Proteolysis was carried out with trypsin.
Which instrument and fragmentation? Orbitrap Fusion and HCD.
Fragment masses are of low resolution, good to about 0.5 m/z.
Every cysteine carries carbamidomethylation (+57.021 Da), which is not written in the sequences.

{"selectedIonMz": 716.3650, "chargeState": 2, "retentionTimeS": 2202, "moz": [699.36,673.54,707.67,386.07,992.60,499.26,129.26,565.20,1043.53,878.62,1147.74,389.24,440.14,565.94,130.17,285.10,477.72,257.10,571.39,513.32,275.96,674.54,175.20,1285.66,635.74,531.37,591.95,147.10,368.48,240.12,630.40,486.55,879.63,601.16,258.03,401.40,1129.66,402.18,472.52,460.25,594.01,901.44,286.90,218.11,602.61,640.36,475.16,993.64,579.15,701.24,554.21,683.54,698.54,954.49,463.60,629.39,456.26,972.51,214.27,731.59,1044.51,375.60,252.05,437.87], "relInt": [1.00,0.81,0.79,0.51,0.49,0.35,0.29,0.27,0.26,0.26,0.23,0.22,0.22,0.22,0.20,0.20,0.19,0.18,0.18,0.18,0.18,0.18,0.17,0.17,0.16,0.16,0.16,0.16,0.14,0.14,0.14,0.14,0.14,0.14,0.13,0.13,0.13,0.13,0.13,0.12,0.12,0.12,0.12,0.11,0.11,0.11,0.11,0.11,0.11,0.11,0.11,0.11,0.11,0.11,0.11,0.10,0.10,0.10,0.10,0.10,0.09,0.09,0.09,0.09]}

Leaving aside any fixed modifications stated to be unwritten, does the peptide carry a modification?
No modification to report.

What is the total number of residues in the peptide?
14 residues long.

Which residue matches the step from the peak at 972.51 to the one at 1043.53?
Gap 71.02: alanine (A), residue mass 71.04.

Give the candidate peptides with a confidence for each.
GSSAHNFTVAALEK
P(correct): 0.99
Alternative assignments: none found

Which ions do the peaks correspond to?
y1 at 147.10, b4-18 at 285.10, y3 at 389.24, b5 at 440.14, y4 at 460.25, y5-18 at 513.32, y5 at 531.37, b6 at 554.21, y6 at 630.40, b7 at 701.24, prec-18^2+ at 707.67, y7 at 731.59, y8 at 878.62, y8 isotope at 879.63, b9 at 901.44, b10-18 at 954.49, b10 at 972.51, y9 at 992.60, y9 isotope at 993.64, b11 at 1043.53, b11 isotope at 1044.51, y10 at 1129.66, b13 at 1285.66

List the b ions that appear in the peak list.
b5, b6, b7, b9, b10, b11 and b13.

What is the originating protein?
Putative aliphatic sulfonates-binding protein (KEC54_18725, A0AAX3WAH7), residues 143 to 156; number of other genes with the same peptide: 1.

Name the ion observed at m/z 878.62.
Ion y8 is the peak at m/z 878.62: the last 8 residues (FTVAALEK), charge 1+.